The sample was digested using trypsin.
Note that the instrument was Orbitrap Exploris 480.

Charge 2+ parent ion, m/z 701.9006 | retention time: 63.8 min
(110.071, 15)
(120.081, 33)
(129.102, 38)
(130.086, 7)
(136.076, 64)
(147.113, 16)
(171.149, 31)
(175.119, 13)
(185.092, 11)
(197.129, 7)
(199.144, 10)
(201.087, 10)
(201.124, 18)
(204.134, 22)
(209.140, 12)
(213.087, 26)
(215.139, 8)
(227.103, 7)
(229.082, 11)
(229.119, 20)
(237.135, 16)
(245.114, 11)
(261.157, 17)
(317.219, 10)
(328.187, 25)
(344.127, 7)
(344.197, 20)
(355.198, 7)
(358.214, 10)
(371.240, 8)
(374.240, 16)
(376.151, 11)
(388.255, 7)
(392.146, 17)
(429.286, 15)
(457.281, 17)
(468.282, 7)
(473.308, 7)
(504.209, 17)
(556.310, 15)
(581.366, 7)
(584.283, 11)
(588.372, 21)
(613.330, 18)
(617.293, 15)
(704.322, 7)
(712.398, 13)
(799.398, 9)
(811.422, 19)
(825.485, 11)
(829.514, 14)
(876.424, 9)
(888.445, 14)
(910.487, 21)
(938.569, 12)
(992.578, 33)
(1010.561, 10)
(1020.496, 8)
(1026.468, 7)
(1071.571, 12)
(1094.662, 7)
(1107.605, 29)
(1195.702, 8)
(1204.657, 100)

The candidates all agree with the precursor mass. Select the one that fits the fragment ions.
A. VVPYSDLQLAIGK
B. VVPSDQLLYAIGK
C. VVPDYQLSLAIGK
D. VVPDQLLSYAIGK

Choice C (VVPDYQLSLAIGK). Match counts for b and y ions: 7 for A, 7 for B, 10 for C and 8 for D.

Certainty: 99%
Peak identities: y1-H2O = 129.10, y1-NH3 = 130.09, Imm-Y = 136.08, y1 = 147.11, a2 = 171.15, b2 = 199.14, y2 = 204.13, y3 = 317.22, int(PDY) = 376.15, y4 = 388.26, int(PDYQ) = 504.21, y6 = 588.37, int(PDYQL) = 617.29, int(PDYQLS) = 704.32, y8 = 829.51, y9 = 992.58, y10 = 1107.61, y11 = 1204.66